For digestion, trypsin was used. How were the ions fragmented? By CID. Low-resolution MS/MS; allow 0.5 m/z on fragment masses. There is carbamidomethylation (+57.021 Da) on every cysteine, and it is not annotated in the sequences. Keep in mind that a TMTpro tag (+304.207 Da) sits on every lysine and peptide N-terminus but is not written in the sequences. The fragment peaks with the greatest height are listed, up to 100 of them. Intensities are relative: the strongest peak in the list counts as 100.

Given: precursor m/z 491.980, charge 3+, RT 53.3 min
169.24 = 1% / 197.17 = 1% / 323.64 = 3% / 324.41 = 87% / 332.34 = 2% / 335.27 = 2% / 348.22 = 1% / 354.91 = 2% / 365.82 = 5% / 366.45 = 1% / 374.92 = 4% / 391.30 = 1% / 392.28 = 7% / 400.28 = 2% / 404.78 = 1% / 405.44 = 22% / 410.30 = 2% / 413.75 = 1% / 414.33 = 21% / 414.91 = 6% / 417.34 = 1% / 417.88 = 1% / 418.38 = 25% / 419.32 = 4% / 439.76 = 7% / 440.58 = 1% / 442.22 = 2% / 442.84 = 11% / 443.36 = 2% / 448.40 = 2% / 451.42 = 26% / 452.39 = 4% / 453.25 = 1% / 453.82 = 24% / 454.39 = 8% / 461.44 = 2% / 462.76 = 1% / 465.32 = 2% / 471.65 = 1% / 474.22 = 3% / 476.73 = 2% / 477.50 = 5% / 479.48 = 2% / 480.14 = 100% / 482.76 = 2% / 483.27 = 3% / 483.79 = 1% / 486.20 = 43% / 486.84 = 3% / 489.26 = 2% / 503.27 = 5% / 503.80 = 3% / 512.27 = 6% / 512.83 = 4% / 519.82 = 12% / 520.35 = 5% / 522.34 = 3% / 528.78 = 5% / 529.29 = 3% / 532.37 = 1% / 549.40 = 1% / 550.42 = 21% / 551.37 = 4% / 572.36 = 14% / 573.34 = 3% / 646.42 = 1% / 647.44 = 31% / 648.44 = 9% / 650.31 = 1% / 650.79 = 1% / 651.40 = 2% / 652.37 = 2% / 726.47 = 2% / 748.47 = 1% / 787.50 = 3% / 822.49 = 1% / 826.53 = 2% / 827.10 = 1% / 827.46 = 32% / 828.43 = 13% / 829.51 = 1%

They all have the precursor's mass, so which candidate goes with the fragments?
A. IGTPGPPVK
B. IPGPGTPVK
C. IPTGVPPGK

B (IPGPGTPVK).

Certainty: confident, 99%
Assignments: 324.41: y3 2+; 374.92: y4 2+; 405.44: b6-H2O 2+; 414.33: b6 2+; 418.38: b1; 419.32: b1 13C; 442.84: y6-H2O 2+; 451.42: y1; 452.39: y1 13C; 453.82: b7-H2O 2+; 480.14: y7 2+; 486.20: prec-H2O 3+; 503.27: b8-H2O 2+; 512.27: b8 2+; 519.82: y8-H2O 2+; 528.78: y8 2+; 550.42: y2; 551.37: y2 13C; 572.36: b3; 573.34: b3 13C; 647.44: y3; 648.44: y3 13C; 787.50: y5-H2O; 827.46: b6; 828.43: b6 13C